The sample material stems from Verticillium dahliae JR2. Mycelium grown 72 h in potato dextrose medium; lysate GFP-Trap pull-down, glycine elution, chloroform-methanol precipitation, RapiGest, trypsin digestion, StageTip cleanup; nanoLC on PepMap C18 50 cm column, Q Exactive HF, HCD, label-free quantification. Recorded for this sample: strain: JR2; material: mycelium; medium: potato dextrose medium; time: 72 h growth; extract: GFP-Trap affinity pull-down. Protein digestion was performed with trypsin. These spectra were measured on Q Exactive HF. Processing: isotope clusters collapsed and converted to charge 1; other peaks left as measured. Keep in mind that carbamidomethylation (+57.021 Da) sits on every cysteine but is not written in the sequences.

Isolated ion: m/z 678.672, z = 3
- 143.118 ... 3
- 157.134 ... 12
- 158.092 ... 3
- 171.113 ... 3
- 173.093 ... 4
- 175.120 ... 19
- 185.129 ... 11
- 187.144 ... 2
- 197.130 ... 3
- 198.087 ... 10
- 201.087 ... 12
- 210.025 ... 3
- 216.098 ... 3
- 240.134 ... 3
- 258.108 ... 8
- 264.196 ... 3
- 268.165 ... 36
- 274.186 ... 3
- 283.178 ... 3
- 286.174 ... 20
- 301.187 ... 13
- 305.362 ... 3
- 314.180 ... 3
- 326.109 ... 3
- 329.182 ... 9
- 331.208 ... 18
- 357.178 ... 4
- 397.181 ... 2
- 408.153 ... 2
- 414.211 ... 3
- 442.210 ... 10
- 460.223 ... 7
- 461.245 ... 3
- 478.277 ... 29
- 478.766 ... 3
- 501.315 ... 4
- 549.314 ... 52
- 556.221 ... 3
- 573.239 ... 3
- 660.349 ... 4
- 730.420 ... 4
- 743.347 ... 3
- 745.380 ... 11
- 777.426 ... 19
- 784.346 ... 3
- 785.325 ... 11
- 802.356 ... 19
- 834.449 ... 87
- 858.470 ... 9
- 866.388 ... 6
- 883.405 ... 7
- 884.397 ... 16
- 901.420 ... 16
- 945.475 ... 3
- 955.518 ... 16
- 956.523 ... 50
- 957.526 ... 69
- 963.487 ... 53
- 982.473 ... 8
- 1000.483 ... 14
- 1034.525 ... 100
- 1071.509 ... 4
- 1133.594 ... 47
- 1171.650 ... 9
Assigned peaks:
175.12 y1 +R
274.19 y2 +V
331.21 y3 +G
478.28 y4 +F
549.31 y5 +A
777.43 y7 +VE
834.45 y8 +G
963.49 y9 +E
1034.53 y10 +A
1133.59 y11 +V
216.10 b3 +GTG
329.18 b4 +L
460.22 b5 +M
802.36 b9
901.42 b10 +V
1000.48 b11 +V
158.09 y1-NH3
314.18 y3-NH3
461.25 y4-NH3
660.35 y6-H2O
945.48 y9-H2O
198.09 b3-H2O
442.21 b5-H2O
784.35 b9-H2O
785.33 b9-NH3
883.41 b10-H2O
884.40 b10-NH3
982.47 b11-H2O
301.19 a4
143.12 GL-CO internal
171.11 GL internal
173.09 AE-CO internal
201.09 AE internal
258.11 AEG internal
357.18 VAEG internal
Candidate sequences:
* GTGLMGGNNVVAEGVEAFGVR - 99%
Chemical formula: C86H140N26O29S
Monoisotopic mass: 2033.0000 Da
Share of listed intensity explained: 67%
Bonds covered: 14 of 20
Observed mass: 2032.994 Da